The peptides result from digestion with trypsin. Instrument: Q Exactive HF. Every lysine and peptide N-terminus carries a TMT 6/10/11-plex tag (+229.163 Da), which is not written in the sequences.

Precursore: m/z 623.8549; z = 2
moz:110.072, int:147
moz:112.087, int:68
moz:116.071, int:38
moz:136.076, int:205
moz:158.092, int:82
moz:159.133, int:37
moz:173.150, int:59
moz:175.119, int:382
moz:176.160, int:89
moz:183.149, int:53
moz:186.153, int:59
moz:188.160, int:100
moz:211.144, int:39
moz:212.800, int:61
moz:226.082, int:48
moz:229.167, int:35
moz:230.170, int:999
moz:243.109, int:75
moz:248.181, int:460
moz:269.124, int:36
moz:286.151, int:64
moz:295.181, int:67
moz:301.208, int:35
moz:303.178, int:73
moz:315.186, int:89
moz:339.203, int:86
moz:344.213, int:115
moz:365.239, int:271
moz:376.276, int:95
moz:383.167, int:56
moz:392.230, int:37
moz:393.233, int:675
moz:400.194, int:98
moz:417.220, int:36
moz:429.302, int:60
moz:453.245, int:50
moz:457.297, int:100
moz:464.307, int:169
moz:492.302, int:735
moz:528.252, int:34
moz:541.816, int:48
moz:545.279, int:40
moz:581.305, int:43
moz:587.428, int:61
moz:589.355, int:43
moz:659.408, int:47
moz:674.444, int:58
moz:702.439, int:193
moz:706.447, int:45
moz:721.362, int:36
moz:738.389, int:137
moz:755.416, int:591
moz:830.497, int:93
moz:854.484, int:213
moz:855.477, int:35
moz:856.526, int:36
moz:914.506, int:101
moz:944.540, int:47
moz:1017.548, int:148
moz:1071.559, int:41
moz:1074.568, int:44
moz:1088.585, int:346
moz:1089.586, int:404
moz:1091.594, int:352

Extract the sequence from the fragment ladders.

With m/z 623.8549 and charge 2+, the precursor has a neutral mass of 1245.695 Da.

Start at 19.018 (water plus a proton) and follow the y series from the C-terminus:
y1 175.119: +156.101 = R
y2 303.178: +128.059 = Q
y3 417.220: +114.042 = N
y4 545.279: +128.059 = Q
y6 755.416: +210.137 = a gap (could be L/I + P, in either order)
y7 854.484: +99.068 = V
Gap between the last y ion and the whole peptide (MH+): 392.22 = Y with the terminal +229.16

b ladder (N-terminus first), start = proton (1.007):
b1 393.233: +392.226 = Y with the terminal +229.16
b2 492.302: +99.069 = V
b3 589.355: +97.053 = P
b4 702.439: +113.084 = L/I
b5 830.497: +128.058 = Q
b6 944.540: +114.043 = N
From the final b ion to the full peptide (MH+, water subtracted): 284.15 = a gap (could be Q + R, in either order)

Peptide: YVPLQNQR | calculated mass: 1245.703 Da. The steps do not tell L from I, so the letters chosen there are not shown by the ladders.

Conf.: near certain
Explained peaks: 175.119 y1 | 303.178 y2 | 417.220 y3 | 545.279 y4 | 755.416 y6 | 854.484 y7 | 393.233 b1 | 492.302 b2 | 589.355 b3 | 702.439 b4 | 830.497 b5 | 944.540 b6 | 158.092 y1-NH3 | 286.151 y2-NH3 | 400.194 y3-NH3 | 528.252 y4-NH3 | 738.389 y6-NH3 | 365.239 a1 | 464.307 a2 | 674.444 a4 | 183.149 internal PL-CO | 211.144 internal PL | 243.109 internal QN | 339.203 internal PLQ | 453.245 internal PLQN | 581.305 internal PLQNQ | 112.087 Imm-R-NH3 | 136.076 Imm-Y | 230.170 cleaved tag | 855.477 y7 13C